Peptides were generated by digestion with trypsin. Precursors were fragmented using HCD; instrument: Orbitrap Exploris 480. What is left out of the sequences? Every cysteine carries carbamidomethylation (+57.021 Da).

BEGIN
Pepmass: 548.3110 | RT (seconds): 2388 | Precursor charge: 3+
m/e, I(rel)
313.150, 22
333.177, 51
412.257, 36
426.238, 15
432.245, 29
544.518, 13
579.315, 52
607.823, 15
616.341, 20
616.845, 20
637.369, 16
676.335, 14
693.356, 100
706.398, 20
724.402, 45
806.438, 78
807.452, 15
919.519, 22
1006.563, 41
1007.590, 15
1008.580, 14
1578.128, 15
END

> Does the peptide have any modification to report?
No, nothing to report.

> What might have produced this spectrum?
ALLNPQSLLNFVDAK - 99%

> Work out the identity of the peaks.
y3+ at 333.177, y4+ at 432.245, y5+ at 579.315, y6+ at 693.356, y7+ at 806.438, y8+ at 919.519, y9+ at 1006.563, y11++ at 616.341, b4+ at 412.257, b6+ at 637.369, b7+ at 724.402, y6-NH3+ at 676.335, y11-NH3++ at 607.823, b7-H2O+ at 706.398, internal-PQS at 313.150, internal-PQSL at 426.238, y11++ isotope at 616.845

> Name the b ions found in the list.
b4, b6 and b7.

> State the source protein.
Fumarate hydratase class I (BHS09_15295, A0AAE6FZK5), residues 223 to 237.

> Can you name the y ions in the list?
y3, y4, y5, y6, y7, y8, y9 and y11.